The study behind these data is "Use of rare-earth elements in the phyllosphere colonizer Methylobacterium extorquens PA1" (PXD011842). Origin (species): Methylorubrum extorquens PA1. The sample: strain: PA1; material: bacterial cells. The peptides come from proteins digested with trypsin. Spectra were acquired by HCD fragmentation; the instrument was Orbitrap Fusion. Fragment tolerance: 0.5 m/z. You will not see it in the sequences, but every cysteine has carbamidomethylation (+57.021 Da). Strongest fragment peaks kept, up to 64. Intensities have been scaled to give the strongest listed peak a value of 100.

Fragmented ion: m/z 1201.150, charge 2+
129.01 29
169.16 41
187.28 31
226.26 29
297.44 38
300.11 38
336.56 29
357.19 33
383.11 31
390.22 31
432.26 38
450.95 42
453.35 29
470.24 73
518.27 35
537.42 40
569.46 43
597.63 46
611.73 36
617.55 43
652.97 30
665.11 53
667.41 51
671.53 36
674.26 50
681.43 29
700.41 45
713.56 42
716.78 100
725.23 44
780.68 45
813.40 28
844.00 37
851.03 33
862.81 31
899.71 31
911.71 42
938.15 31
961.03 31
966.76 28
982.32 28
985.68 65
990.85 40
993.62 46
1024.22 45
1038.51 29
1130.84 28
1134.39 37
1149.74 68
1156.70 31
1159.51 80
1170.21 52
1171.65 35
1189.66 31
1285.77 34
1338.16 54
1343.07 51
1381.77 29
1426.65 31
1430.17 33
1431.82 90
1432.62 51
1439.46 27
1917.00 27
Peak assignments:
518.27 → y4
617.55 → y5
985.68 → y9
1431.82 → y13
187.28 → b2
300.11 → b3
700.41 → b7
129.01 → y1-H2O
169.16 → b2-H2O
716.78 → y13(2+) or y6
Peptide call: ADLVSTLNGVFNANAVVVVAHYK
Certainty: good, 90%
Calculated monoisotopic mass: 2400.2801 Da; Observed mass: 2400.285 Da; Order taken from the database: A1-D2, V4-L7, N8-V10, F11-N14, A15-V18, A20-K23